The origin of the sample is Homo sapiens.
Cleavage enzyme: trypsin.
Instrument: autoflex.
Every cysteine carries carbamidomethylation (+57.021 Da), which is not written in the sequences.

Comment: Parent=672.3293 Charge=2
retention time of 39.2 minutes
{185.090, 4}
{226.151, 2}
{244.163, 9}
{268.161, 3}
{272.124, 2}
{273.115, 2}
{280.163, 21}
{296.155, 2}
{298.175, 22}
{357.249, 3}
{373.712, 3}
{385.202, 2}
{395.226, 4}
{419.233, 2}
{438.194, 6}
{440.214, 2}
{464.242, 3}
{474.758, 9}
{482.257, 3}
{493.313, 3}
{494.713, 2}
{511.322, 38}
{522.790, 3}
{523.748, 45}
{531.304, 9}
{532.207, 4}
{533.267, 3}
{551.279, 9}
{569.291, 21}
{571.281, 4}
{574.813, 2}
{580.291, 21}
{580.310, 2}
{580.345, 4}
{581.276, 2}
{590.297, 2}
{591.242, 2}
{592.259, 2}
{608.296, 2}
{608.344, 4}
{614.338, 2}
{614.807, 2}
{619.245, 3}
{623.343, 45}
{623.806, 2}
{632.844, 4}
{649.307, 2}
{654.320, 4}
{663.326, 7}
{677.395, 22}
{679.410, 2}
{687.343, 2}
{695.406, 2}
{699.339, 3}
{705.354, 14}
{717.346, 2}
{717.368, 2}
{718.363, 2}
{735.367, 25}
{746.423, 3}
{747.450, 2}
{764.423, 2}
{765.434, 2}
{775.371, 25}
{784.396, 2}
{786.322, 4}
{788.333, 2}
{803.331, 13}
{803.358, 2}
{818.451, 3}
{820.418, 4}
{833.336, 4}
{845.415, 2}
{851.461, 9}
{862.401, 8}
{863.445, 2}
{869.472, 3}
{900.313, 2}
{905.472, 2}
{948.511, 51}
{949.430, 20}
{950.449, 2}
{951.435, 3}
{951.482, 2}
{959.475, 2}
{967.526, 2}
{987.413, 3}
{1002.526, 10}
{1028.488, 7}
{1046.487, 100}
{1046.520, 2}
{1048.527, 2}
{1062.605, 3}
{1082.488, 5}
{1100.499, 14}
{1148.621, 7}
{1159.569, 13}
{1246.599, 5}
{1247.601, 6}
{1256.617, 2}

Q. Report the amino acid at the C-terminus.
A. Lysine [K].

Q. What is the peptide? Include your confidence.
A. PSLPSSPS[+79.9663]PGLPK [99%]

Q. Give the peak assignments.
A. 1046.49 [y10] | 948.51 [y10-H3PO4] | 623.34 [precursor-H3PO4^2] | 523.75 [y10^2] | 511.32 [y5] | 735.37 [b8-H3PO4] | 775.37 [y7] | 677.40 [y7-H3PO4] | 298.18 [b3] | 569.29 [b6] | 580.29 [y11^2] | 280.16 [b3-H2O] | 949.43 [y9] | 1100.50 [b11] | 1159.57 [y11] | 1002.53 [b11-H3PO4] | 551.28 [b6-H2O] | 474.76 [y10-H3PO4^2] | 531.30 [y11-H3PO4^2] | 851.46 [y9-H3PO4] | 244.16 [y2] | 862.40 [y8] | 1028.49 [y10-H2O] | 663.33 [precursor-H2O^2] | 1148.62 [y12-H3PO4] | 1247.60 [y12 iso1] | 1082.49 [b11-H2O] | 1246.60 [y12] | 571.28 [y11-H2O^2] | 833.34 [b8] | 395.23 [b4] | 185.09 [b2] | 580.35 [y6-H3PO4] | 482.26 [b5] | 987.41 [b10] | 464.24 [b5-H2O] | 357.25 [y3] | 764.42 [y8-H3PO4] | 272.12 [internal-PSS] | 574.81 [y12-H3PO4^2] | 623.81 [y12^2] | 614.81 [y12-H2O^2]

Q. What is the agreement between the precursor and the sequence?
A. The m/z calculates to 672.3340, so the error is -6.9 ppm.

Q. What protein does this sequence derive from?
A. Transforming growth factor beta-1-induced transcript 1 protein (TGFB1I1, O43294), residues 136 to 148.